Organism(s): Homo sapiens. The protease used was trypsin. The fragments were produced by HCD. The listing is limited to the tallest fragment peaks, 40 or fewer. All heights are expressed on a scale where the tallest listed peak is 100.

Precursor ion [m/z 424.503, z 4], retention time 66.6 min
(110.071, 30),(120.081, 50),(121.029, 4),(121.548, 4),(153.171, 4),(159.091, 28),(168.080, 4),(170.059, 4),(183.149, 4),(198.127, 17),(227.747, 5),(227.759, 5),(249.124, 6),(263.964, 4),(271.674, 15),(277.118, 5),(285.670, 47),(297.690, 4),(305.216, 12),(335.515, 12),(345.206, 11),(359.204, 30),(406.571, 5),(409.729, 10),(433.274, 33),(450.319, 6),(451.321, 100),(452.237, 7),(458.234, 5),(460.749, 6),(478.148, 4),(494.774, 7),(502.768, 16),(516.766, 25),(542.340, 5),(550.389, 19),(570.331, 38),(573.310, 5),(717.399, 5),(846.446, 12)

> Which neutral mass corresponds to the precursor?
The neutral mass is 1693.983 Da, from (m/z − 1.00728) × 4.

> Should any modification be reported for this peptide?
Yes, the following: a TMTpro tag on the N-terminus and a TMTpro tag on K8.

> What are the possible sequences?
[+304.2071]-QHFEWLVK[+304.2071]
Probability: 0.99
Runners-up: none close

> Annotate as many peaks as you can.
451.321 is y1, 120.081 is Imm-F, 285.670 is b2^2, 570.331 is b2, 433.274 is b1, 359.204 is b3^2, 110.071 is Imm-H, 159.091 is Imm-W, 516.766 is b5^2, 550.389 is y2, 846.446 is b4, 305.216 is intact tag, 249.124 is FE-28 internal, 542.340 is a2, 573.310 is b6^2, 277.118 is FE internal, 717.399 is b3

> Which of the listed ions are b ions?
b1, b2, b3, b4, b5 and b6.